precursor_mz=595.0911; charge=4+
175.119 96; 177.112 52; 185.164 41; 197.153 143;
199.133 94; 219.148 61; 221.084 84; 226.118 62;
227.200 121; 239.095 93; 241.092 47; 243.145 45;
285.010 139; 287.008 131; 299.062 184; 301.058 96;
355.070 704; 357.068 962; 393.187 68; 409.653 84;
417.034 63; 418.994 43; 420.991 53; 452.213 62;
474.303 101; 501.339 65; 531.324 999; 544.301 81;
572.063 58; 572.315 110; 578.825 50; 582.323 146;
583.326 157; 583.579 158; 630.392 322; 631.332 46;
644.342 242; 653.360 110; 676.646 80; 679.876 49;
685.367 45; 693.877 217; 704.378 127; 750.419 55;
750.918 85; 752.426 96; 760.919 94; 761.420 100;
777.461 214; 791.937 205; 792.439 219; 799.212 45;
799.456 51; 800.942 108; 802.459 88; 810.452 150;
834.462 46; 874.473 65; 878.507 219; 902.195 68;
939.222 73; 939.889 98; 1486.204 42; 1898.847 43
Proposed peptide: NKQFDASIRVQVLTFVGSLVR
Assignment confidence: 90%
Chemical formula: C107H177N31O30 | Monoisotopic mass: 2376.3278 Da | Precursor error: +3.2 ppm | Share of listed intensity explained: 39% | Residues whose order the peaks leave open: N1-K2, Q3-Q11, S18-V20
Fragment assignments: 531.324: y(5), 630.392: y(6), 644.342: b(11) 2+, 878.507: y(8), 792.439: b(14)-H2O 2+ isotope, 693.877: b(12) 2+, 777.461: y(7), 791.937: b(14)-H2O 2+, 583.326: b(15) 3+, 800.942: b(14) 2+, 474.303: y(4), 175.119: y(1), 750.918: b(13) 2+ isotope, 874.473: b(15) 2+, 226.118: b(2)-NH3, 750.419: b(13) 2+, 685.367: b(12)-NH3 2+, 243.145: b(2)

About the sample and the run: Sample species: Drosophila melanogaster. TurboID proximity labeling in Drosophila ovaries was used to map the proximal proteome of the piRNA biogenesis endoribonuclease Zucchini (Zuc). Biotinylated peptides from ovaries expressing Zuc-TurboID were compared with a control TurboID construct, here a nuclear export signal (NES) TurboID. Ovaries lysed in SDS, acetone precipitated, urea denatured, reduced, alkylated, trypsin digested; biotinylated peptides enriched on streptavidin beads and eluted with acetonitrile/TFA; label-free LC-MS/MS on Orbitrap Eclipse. The sample: material: ovary; extract: streptavidin-enriched biotinylated peptides. The digest was prepared with trypsin. Which instrument and fragmentation? Orbitrap Eclipse and HCD.